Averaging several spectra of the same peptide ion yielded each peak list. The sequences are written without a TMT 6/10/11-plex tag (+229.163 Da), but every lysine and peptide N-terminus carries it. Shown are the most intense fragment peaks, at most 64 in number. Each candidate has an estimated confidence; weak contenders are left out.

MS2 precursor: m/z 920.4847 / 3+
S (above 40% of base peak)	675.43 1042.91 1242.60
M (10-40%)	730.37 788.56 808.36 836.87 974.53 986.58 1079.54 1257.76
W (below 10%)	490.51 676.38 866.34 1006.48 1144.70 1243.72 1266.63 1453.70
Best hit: FQGGSPYIYPLYGLGELPQGFAR
Chance of being right: 90%
Calculated mass: 2758.4322 Da
Order taken from the database: F1-I8, P10-Y12, G15-E16, P18-F21, A22-R23
Identified fragments: 675.43 y6, 1042.91 b17++, 1242.60 b9, 986.58 b16++, 1079.54 b8, 836.87 b13++, 788.56 y7, 974.53 y9, 808.36 b12++, 1257.76 b21++, 1144.70 y11, 1243.72 b9 M+1, 676.38 y6 M+1

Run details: The sample comes from Zea mays. Frag. method: CID. Fragment tolerance: 0.5 m/z.